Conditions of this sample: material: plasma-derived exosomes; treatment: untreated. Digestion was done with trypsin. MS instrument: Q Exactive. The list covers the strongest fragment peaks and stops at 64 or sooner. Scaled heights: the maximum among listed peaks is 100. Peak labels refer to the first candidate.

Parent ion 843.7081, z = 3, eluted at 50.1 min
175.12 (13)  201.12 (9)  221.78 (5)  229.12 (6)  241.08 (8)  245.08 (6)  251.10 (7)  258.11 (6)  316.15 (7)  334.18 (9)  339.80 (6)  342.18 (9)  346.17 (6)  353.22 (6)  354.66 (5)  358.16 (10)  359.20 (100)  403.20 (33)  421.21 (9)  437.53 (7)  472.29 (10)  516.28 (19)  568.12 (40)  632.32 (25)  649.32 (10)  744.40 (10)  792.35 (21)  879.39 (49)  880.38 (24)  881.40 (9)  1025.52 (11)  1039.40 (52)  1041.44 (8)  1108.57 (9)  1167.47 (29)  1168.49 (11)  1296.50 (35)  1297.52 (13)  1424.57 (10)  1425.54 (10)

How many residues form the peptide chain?
Residue count: 21.

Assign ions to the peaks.
175.12 -> y1; 359.20 -> y3; 472.29 -> y4; 632.32 -> y5; 792.35 -> y6; 879.39 -> y7; 1039.40 -> y8; 1167.47 -> y9; 1296.50 -> y10; 1424.57 -> y11; 334.18 -> b3; 421.21 -> b4; 649.32 -> b6; 342.18 -> y3-NH3; 403.20 -> b4-H2O; 516.28 -> b5-H2O; 744.40 -> b7-H2O; 201.12 -> internal SI; 229.12 -> internal ID; 245.08 -> internal ED; 251.10 -> internal YS; 258.11 -> internal QE; 316.15 -> internal SID; 358.16 -> internal DIE

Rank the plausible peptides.
AVYSIDIEDVQEQC(cam)SC(cam)C(cam)LPSR
Posterior probability: 99%

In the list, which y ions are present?
y1, y3, y4, y5, y6, y7, y8, y9, y10 and y11.

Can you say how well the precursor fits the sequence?
A theoretical m/z of 843.7067 puts the error at +1.7 ppm.

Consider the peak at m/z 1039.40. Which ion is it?
Assignment for m/z 1039.40: y8, i.e. the last 8 residues (CSCCLPSR), charge 1+.